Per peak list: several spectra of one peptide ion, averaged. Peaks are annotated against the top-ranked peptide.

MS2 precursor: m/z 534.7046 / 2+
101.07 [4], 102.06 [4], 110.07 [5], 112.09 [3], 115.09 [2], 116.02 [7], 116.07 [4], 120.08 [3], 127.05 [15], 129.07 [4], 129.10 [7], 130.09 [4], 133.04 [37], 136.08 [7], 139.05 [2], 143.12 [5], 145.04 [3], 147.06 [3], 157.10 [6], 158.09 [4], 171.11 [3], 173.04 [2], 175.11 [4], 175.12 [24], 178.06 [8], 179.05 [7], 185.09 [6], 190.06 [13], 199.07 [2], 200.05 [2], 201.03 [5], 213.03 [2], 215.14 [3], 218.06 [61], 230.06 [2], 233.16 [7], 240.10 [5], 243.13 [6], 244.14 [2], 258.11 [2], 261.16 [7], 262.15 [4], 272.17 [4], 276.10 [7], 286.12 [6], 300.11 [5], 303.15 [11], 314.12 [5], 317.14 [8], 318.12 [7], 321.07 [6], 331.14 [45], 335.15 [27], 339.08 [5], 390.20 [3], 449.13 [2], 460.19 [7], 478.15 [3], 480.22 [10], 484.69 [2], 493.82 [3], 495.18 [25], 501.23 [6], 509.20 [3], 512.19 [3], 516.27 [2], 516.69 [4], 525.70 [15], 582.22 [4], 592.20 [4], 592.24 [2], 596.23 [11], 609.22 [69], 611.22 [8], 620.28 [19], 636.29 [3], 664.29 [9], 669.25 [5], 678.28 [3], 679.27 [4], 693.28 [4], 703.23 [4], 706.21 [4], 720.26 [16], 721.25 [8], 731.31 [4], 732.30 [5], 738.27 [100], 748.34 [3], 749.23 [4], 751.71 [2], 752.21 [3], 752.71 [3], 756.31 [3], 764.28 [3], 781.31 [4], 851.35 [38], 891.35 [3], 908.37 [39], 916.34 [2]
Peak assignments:
y1	175.12
y2	335.15
y3	495.18
y4	609.22
y5	738.27
y6	851.35
y7	908.37
b2	218.06
b3	331.14
b4	460.19
y1-NH3	158.09
y2-H2O	317.14
y2-NH3	318.12
y3-NH3	478.15
y4-NH3	592.20
y5-H2O	720.26
y5-NH3	721.25
y7-NH3	891.35
b2-H2O	200.05
a1	133.04
a2	190.06
a3	303.15
p-H2O(2+)	525.70
internal GL-CO	143.12
internal GL	171.11
internal LE-CO	215.14
internal LE	243.13
internal C(cam)C(cam)	321.07
E immonium	102.06
R-NH3 immonium	112.09
internal LE M+1	244.14
Hits:
1. C(cam)GLENC(cam)C(cam)R (99%)
Mods: carbamidomethylation on C1, carbamidomethylation on C6 and carbamidomethylation on C7; Molecular formula: C38H65N15O15S3; Calculated monoisotopic mass: 1067.3947 Da; Matched intensity: 65%; Bonds covered: 7 of 7; Order not shown by the fragments: none

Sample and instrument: The sample material stems from Homo sapiens. Fragmentation | HCD.